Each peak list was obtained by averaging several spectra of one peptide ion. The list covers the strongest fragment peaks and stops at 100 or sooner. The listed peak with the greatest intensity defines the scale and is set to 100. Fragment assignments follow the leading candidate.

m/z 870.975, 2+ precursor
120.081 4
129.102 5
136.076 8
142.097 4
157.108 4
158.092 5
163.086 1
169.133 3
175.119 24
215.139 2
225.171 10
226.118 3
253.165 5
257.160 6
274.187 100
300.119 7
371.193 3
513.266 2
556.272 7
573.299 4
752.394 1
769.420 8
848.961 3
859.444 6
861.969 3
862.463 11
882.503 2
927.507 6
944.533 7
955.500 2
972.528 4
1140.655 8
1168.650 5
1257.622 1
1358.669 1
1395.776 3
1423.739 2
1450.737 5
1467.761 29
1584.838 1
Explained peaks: 274.187 y2, 1467.761 b13, 175.119 y1, 862.463 precursor-NH3^2, 1140.655 a10, 769.420 y7, 944.533 a8, 300.119 internal PSD, 556.272 y5-NH3, 859.444 b7, 257.160 y2-NH3, 1168.650 b10, 158.092 y1-NH3, 1450.737 b13-NH3, 253.165 b2-NH3, 972.528 b8, 573.299 y5, 157.108 y1-H2O, 861.969 precursor-H2O^2, 955.500 b8-NH3, 882.503 y8, 215.139 internal LT, 1358.669 y12, 1584.838 y14, 1257.622 y11, 752.394 y7-NH3
ID: RLLTTC(+57.02)NIPVPSDVR (prob. 0.99)
Elemental formula: C74H129N23O23S | Calculated mass: 1739.9352 Da | Explained intensity: 82% | Organism: Escherichia coli

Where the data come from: The sample is from Escherichia coli. Fragmentation method: HCD.